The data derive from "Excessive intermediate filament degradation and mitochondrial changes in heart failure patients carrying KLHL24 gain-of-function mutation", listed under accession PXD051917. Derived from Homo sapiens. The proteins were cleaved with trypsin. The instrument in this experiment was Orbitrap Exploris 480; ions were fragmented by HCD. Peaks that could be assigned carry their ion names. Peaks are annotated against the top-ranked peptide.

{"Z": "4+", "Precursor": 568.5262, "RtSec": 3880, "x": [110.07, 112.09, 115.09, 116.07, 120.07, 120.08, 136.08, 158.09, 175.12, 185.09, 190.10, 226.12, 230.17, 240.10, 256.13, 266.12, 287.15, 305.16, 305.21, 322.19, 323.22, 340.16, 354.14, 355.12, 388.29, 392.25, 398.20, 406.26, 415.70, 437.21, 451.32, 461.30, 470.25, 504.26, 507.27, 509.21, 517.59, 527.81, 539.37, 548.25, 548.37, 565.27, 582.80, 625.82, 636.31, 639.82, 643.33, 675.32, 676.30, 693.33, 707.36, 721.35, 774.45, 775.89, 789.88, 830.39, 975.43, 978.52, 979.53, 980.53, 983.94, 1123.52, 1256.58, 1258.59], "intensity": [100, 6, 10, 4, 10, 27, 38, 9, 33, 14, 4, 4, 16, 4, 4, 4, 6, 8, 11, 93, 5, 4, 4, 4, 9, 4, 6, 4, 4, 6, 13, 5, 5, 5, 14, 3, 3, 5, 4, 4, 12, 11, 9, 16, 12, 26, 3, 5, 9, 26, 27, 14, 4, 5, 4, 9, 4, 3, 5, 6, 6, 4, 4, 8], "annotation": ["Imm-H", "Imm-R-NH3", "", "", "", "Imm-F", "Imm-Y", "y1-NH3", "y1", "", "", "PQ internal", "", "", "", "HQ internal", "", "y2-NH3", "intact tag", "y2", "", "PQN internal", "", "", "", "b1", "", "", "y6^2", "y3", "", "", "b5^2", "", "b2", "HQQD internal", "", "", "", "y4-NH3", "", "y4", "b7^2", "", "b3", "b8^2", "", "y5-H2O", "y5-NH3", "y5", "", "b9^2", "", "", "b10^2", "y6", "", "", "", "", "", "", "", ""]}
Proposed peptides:
- (+304.21)-SDEFRPQNYHQQDFR, 99%
PTMs: a TMTpro tag on the N-terminus; Molecular formula: C93[13C]7H144N28[15N]2O31; Calculated monoisotopic mass: 2270.0789 Da; Error: -1.4 ppm; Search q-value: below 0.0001; Source protein: Chromodomain-helicase-DNA-binding protein 2 (CHD2, O14647); Residues: 1728-1742; Taxon: Homo sapiens; Stretches of unproven order: F4-R5, P6-Q7